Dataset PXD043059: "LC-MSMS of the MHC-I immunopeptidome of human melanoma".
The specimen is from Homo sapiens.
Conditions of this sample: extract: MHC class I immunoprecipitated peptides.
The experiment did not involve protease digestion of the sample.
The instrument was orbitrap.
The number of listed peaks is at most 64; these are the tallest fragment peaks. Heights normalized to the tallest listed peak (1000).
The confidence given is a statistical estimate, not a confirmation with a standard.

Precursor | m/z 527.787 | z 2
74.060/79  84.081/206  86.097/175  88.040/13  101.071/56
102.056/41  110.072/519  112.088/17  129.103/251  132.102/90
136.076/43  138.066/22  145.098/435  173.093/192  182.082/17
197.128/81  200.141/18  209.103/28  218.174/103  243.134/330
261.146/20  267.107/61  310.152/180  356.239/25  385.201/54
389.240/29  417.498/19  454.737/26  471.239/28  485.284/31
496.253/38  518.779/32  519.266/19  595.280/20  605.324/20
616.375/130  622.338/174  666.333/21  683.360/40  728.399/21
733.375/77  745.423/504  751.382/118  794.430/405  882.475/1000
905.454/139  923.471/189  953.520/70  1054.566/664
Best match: TAHERAKEL (99%)
Chemical formula: C44H75N15O15
Intensity explained: 82%
Bond coverage: 7 of 8
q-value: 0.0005
Protein: Integrator complex subunit 4 (INTS4, Q96HW7)
Protein positions: 334-342
Measured neutral mass: 1053.559 Da
Order taken from the database: R5-A6
Ion assignments:
  74.060 a1
  84.081 imm(K-NH3)
  86.097 imm(L/I)
  102.056 imm(E)
  110.072 imm(H)
  112.088 imm(R-NH3)
  132.102 y1
  145.098 a2
  173.093 b2
  200.141 int(AK)
  209.103 int(AH)
  243.134 y2-H2O
  261.146 y2
  267.107 int(HE)
  310.152 b3
  356.239 int(RAK)
  389.240 y3
  485.284 int(ERAK)
  518.779 p-H2O++
  616.375 y5
  666.333 b6
  728.399 y6-NH3
  745.423 y6
  794.430 b7
  882.475 y7
  905.454 b8-H2O
  923.471 b8
  953.520 y8
  1054.566 p